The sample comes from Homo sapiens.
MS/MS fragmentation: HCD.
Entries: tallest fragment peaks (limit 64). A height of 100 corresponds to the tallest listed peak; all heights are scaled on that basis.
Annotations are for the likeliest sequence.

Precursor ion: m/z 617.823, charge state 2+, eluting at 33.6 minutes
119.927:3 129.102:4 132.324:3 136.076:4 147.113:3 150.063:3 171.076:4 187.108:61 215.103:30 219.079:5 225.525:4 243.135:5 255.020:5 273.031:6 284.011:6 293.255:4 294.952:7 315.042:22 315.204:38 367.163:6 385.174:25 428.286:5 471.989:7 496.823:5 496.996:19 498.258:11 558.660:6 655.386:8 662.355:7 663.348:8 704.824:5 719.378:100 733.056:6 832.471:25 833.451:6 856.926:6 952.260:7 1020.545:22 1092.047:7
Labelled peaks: y1 147.113, y3 315.204, y4 428.286, y6 662.355, y7 719.378, y10 1020.545, b2 215.103, y1-H2O 129.102, b4-H2O 385.174, b5-H2O 498.258, a2 187.108
Plausible peptides:
- DVSTLGSM[+15.9949]LPAK (confident)
PTMs: oxidation on M8 | Chemical formula: C52H91N13O19S | Observed mass: 1233.631 Da | Order taken from the database: D1-V2, S3-L5, S7-M8, P10-A11